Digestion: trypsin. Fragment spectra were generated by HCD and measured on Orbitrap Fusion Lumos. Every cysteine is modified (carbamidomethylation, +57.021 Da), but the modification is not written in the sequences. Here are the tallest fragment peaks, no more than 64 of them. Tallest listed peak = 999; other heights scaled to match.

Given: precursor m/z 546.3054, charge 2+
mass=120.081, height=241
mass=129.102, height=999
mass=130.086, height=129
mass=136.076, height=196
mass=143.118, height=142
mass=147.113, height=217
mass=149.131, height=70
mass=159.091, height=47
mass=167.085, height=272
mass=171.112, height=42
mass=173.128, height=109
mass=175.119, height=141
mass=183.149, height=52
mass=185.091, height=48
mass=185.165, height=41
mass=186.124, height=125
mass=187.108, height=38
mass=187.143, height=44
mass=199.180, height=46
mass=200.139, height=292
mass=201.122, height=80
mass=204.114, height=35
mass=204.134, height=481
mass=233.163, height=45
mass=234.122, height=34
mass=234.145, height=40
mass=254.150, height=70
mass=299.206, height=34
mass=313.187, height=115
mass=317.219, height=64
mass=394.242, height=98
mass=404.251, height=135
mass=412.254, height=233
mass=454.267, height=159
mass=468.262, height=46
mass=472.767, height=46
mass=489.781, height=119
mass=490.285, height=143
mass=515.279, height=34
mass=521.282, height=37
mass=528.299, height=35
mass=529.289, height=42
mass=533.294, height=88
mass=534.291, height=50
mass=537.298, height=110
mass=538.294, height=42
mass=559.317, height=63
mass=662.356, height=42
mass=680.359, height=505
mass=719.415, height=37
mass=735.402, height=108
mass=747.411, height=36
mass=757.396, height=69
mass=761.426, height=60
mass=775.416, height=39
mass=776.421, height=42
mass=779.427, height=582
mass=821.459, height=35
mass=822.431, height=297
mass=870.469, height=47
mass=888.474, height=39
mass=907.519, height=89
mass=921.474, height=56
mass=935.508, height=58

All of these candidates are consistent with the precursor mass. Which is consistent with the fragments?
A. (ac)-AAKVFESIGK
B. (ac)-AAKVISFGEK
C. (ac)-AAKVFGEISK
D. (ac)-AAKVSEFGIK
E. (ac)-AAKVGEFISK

A, peptide (ac)-AAKVFESIGK.

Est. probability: 99%
Peak assignments: {"imm F": 120.081, "y1-H2O": 129.102, "y1-NH3": 130.086, "int. IG-CO": 143.118, "y1": 147.113, "b2-H2O": 167.085, "int. IG": 171.112, "int. SI-CO": 173.128, "b2": 185.091, "y2-H2O": 186.124, "y2-NH3": 187.108, "int. AK": 200.139, "int. SI": 201.122, "y2": 204.134, "y3-H2O": 299.206, "b3": 313.187, "y3": 317.219, "b4-H2O": 394.242, "y4": 404.251, "b4": 412.254, "y8²⁺": 454.267, "y9²⁺": 489.781, "y9²⁺ iso1": 490.285, "y5-H2O": 515.279, "y5": 533.294, "prec-H2O²⁺": 537.298, "b5": 559.317, "y6-H2O": 662.356, "y6": 680.359, "b7-H2O": 757.396, "y7-H2O": 761.426, "y7": 779.427, "b8-H2O": 870.469, "b8": 888.474, "y8": 907.519}